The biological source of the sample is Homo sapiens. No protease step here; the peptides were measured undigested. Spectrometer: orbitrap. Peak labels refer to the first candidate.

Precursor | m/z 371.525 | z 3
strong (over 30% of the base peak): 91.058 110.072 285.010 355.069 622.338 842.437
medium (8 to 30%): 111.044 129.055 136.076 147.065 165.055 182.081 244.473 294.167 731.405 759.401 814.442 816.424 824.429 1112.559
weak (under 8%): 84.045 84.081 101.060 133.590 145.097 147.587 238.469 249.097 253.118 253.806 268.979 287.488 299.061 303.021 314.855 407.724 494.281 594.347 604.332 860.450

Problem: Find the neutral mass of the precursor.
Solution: That works out to 1111.553 Da: (m/z − 1.00728) × 3.

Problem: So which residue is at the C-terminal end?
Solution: Residue: tyrosine (Y).

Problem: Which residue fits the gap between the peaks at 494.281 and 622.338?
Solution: Here the gap is 128.057, a match for glutamine (Q) with its residue mass of 128.059.

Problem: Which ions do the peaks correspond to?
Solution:
y1 +Y 182.081
y2 +A 253.118
b2 +RH 294.167
b2++ 147.587
b4 +TV 494.281
b5 +Q 622.338
b6 +H 759.401
b7 +T 860.450
b5-H2O 604.332
b7-H2O 842.437
a5 594.347
a6 731.405
precursor 1112.559
immonium Q-NH3 84.045
immonium H 110.072
immonium Y 136.076

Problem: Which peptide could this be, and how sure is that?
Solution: RHTVQHTAY (firm, 99%)